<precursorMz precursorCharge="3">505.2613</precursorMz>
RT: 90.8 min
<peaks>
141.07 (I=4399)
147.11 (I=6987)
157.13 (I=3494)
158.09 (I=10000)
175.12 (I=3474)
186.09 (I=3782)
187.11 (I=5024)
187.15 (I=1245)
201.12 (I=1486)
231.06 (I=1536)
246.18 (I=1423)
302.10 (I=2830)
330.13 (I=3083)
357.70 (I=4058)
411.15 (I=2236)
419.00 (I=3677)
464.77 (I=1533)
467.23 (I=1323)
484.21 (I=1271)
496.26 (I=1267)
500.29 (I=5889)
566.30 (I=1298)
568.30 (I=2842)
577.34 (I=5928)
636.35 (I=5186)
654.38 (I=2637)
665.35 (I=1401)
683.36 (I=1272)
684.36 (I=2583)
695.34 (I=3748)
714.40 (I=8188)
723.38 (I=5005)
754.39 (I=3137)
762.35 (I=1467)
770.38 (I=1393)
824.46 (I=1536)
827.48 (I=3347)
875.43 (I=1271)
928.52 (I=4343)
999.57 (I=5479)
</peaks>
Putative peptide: NADDVATLHSMLVK, probability 0.99
Modifications: none | Calculated mass: 1512.7606 Da | Explained intensity: 52% | Backbone bonds with an ion: 8 of 13 | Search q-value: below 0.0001 | From protein: GTPase HflX (hflX, Q6MIB6) | Protein positions: 396-409 | Residues the ladder does not order: N1-A2, D3-V5, S10-L12
Ion assignments: 147.11 -> y1, 158.09 -> a2, 186.09 -> b2, 231.06 -> internal-DD, 246.18 -> y2, 302.10 -> internal-ADD, 330.13 -> internal-DDV, 357.70 -> y6^2, 464.77 -> y8^2, 500.29 -> y9^2, 577.34 -> y5, 714.40 -> y6, 827.48 -> y7, 928.52 -> y8, 999.57 -> y9

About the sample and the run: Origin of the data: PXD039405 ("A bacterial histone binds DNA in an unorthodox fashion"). Sample details: organism: Bdellovibrio bacteriovorus; material: cells; extract: whole cell extract; method: Q Exactive, HCD, 120 min gradient. Digestion enzyme: trypsin. Fragment ions were generated by HCD.